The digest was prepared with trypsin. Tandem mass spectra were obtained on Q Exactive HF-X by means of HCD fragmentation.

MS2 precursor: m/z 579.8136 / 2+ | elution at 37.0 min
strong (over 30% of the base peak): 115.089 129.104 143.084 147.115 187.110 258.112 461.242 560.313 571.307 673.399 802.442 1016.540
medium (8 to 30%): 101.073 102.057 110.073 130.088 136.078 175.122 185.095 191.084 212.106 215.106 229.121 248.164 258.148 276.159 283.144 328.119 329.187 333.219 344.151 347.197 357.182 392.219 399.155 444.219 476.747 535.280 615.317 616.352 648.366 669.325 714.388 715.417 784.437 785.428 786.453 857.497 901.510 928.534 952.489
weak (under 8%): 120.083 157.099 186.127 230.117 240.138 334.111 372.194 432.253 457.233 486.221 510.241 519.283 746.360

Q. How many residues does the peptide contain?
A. 11 residues long.

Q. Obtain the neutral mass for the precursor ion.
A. 1157.613 Da = 2 × (m/z − 1.00728).

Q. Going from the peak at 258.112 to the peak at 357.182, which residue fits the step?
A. With a residue mass of 99.068, valine (V) matches the gap of 99.070.

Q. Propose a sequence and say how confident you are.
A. AADVELVNAEK - 99%

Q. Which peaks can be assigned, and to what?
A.
102.057 Imm-E
115.089 a2
129.104 y1-H2O
130.088 y1-NH3
143.084 b2
147.115 y1
187.110 int(DV-CO)
215.106 int(DV)
229.121 int(VE)
230.117 a3
258.112 b3
258.148 y2-H2O
276.159 y2
329.187 y3-H2O
344.151 int(DVE)
347.197 y3
357.182 b4
444.219 y4-NH3
457.233 int(DVEL)
461.242 y4
560.313 y5
673.399 y6
784.437 y7-H2O
802.442 y7
901.510 y8
1016.540 y9

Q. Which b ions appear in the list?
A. b2, b3 and b4.

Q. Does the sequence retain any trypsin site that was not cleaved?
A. Zero missed sites.